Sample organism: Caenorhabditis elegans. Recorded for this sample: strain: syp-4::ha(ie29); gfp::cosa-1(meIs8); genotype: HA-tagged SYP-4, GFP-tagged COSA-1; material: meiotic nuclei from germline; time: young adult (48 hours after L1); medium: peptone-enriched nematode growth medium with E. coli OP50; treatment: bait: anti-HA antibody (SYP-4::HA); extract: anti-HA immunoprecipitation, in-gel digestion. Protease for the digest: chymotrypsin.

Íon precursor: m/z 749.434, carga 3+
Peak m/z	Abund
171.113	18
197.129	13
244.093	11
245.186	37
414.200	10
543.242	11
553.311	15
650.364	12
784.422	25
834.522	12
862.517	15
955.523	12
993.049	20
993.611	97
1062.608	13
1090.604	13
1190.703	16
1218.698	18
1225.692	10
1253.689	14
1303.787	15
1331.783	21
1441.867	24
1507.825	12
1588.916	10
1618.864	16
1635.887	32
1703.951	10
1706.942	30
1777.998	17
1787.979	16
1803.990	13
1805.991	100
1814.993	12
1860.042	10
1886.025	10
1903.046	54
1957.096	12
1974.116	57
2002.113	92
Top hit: VAQDEKLKNNLPERVAPVIL (0.90)
Modified residues: none | Monoisotopic mass: 2245.2794 Da | Intensity explained: 72% | Backbone bonds with an ion: 9 of 19 | Protein: Probable electron transfer flavoprotein subunit alpha, mitochondrial (F27D4.1, Q93615) | Position in protein: 79-98 | Observed mass: 2245.280 Da | Order not fixed by the main ion series: V1-A2, Q3-D4, K6-L7, K8-L11, P12-R14, V15-A16
Labelled peaks: y_2 = 245.186, y_9 = 993.611, b_2 = 171.113, b_4 = 414.200, b_5 = 543.242, b_7 = 784.422, b_11 = 1253.689, b_14 = 1635.887, b_16 = 1805.991, b_17 = 1903.046, b_18 = 2002.113, b_14-NH3 = 1618.864, b_16-H2O = 1787.979, b_17-NH3 = 1886.025, b_18-NH3++ = 993.049, a_11 = 1225.692, a_16 = 1777.998, a_18 = 1974.116, internal PV = 197.129, internal QD = 244.093, internal PERVA = 553.311, internal PERVAP = 650.364